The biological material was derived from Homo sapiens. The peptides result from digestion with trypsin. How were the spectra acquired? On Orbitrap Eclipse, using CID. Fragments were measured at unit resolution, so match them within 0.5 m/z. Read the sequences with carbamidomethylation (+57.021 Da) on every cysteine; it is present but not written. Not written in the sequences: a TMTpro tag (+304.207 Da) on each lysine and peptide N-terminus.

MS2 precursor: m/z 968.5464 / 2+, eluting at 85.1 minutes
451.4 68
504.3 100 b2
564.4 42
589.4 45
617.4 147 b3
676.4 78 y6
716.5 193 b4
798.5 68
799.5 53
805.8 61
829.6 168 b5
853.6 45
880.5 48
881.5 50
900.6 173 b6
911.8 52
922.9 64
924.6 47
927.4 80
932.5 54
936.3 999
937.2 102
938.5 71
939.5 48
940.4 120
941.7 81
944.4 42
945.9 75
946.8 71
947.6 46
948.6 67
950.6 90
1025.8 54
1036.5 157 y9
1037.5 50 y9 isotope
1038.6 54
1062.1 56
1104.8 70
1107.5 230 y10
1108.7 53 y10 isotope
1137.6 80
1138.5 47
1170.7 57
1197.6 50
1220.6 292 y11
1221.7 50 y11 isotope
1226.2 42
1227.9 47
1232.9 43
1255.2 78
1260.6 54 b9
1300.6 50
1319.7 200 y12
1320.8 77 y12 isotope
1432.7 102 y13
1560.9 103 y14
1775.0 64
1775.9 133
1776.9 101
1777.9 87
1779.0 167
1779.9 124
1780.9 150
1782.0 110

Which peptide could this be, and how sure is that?
AQLVLAACESLLTSR
Estimated confidence: almost certain, 99%
Other possibilities: n/a

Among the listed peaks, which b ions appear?
b2, b3, b4, b5, b6 and b9.

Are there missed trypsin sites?
None present.